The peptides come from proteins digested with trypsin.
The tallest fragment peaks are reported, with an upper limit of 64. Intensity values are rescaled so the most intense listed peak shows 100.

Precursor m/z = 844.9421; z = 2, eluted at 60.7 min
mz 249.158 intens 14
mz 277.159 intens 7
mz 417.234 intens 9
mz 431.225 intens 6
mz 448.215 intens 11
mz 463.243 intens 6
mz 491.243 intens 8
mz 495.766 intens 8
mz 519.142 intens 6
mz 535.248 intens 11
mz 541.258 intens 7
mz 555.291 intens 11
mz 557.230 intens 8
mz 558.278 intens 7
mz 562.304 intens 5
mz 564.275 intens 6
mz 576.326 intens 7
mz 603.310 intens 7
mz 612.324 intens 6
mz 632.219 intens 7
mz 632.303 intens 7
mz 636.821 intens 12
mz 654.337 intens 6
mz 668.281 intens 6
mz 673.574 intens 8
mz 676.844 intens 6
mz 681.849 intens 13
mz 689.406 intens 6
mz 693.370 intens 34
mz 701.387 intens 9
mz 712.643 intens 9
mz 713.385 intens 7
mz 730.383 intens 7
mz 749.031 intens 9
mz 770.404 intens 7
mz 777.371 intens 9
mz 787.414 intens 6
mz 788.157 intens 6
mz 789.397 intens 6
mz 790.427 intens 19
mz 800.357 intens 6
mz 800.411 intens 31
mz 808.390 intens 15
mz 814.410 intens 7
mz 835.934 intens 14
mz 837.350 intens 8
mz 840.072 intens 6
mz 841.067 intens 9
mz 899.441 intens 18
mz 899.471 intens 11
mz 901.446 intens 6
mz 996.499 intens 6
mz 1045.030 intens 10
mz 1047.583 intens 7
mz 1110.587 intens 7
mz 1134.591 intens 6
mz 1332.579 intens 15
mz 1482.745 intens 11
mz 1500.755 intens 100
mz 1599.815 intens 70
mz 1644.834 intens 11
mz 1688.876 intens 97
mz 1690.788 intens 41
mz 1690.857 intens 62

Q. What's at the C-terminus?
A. It is alanine (A).

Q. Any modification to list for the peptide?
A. The answer is no.

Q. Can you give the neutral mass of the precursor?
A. The m/z less the proton mass (1.00728), all multiplied by 2, is 1687.870 Da.

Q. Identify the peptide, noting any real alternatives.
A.
#1 TKEPGSLGEPLYLDVA, very strong, 99%

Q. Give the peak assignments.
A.
1500.755	b14
1599.815	b15
693.370	y6
800.411	b15²⁺
790.427	y7
899.441	b9
835.934	parent-H2O²⁺
636.821	b12²⁺
555.291	b11²⁺
1482.745	b14-H2O
701.387	int(PLYLDV)
417.234	y4
541.258	int(PGSLGE)
770.404	b8
713.385	b7
996.499	b10
901.446	y8-H2O

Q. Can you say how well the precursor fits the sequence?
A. theoretical_mz=844.9407; error=+1.6 ppm.